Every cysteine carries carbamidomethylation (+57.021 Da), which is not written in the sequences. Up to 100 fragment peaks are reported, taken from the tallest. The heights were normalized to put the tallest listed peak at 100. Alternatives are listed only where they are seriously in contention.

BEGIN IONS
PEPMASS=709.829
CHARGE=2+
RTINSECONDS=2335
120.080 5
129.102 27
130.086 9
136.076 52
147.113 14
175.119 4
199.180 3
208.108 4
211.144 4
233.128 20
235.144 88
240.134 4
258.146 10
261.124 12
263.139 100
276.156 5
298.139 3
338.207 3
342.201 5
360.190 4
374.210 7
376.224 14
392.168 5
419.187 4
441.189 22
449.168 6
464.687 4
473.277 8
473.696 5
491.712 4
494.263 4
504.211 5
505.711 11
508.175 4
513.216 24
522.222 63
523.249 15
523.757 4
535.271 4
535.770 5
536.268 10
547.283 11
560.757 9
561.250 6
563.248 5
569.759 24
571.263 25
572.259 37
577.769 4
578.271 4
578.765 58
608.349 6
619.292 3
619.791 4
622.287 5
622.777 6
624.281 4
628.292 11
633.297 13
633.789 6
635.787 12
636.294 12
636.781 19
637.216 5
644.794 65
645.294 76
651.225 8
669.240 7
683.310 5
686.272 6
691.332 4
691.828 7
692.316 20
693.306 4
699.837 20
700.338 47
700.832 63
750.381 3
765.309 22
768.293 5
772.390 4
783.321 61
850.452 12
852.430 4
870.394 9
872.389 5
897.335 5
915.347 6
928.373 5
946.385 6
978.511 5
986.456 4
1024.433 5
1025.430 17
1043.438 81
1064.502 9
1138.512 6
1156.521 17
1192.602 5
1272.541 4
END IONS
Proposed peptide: YVLPYPDRDEK and an aluminium ion in place of three protons (+23.958 Da), position not fixed by the fragments (strong, 90%)
Source protein: Alpha-2-macroglobulin (LOC127362165, A0A8P4G730) | Position in protein: 659-669 | Taxon: Dicentrarchus labrax | Precursor neutral mass: 1417.643 Da
Annotation:
y1-H2O	129.102
y1-NH3	130.086
imm Y	136.076
y1	147.113
internal LP	211.144
internal PY-CO	233.128
a2	235.144
y2-H2O	258.146
internal PY	261.124
b2	263.139
y2	276.156
internal LPY	374.210
b3	376.224
y6(2+)	392.168
y7-H2O(2+)	464.687
b4	473.277
y7(2+)	473.696
internal PD[+23.9581]RD	508.175
y8-H2O(2+)	513.216
y8(2+)	522.222
y4	547.283
b9-H2O(2+)	563.248
y9-H2O(2+)	569.759
b9(2+)	572.259
y9(2+)	578.765
y10-H2O(2+)	619.292
y10-NH3(2+)	619.791
b10(2+)	636.781
internal PD[+23.9581]RDE	637.216
y5-NH3	669.240
y5	686.272
p-H2O(2+)	700.832
y6-H2O	765.309
internal PYPD[+23.9581]RD	768.293
y6	783.321
y7-H2O	928.373
y7	946.385
y8-H2O	1025.430
y8	1043.438
y9-H2O	1138.512
y9	1156.521
b10	1272.541

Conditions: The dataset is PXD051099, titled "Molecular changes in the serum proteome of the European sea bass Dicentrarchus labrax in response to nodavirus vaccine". The biological source of the sample is Dicentrarchus labrax. The proteins had been digested by trypsin. The spectra were recorded on Orbitrap Exploris 480.